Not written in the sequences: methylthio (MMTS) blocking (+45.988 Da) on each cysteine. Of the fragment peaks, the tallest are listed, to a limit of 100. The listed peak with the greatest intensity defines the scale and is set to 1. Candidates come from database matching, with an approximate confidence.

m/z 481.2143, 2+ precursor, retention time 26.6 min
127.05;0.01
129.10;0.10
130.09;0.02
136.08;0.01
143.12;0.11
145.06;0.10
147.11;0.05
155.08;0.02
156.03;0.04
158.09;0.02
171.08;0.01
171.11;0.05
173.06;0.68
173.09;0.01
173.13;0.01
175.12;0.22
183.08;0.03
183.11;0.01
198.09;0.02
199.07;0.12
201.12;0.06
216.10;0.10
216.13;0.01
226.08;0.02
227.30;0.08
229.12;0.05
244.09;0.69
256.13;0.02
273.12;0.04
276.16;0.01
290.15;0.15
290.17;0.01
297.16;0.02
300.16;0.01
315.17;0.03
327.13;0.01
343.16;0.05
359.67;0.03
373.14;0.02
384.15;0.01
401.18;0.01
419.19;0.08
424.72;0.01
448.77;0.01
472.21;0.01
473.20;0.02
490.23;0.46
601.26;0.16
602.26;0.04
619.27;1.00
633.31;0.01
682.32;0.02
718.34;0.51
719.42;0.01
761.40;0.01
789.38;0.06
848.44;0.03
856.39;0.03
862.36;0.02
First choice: NEDIEADR
Reliability: 0.60
Could also be: NEDIAEDR (0.25)
The peaks leave doubt about the order of one residue pair.
Observed mass: 960.414 Da
Peak annotations under the best match: {"158.09": "y1-NH3", "175.12": "y1", "201.12": "DI-CO internal", "216.10": "a2", "226.08": "b2-H2O", "229.12": "DI internal", "244.09": "b2", "273.12": "y2-NH3", "290.15": "y2", "359.67": "y6++", "472.21": "y4-H2O", "473.20": "y4-NH3", "490.23": "y4", "718.34": "y6"}

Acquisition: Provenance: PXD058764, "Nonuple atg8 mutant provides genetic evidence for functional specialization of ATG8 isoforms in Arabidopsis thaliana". Taxonomy: Arabidopsis thaliana. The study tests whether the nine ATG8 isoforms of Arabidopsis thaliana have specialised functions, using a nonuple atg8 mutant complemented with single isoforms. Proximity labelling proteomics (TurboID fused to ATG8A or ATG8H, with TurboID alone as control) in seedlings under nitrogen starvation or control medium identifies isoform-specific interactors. Recorded for this sample: strain: Col-0; material: seedlings, 7-day-old; extract: streptavidin pull-down of biotinylated proteins, on-bead trypsin digest. Proteins were digested with trypsin. How were the spectra acquired? On Orbitrap Exploris 480, using HCD.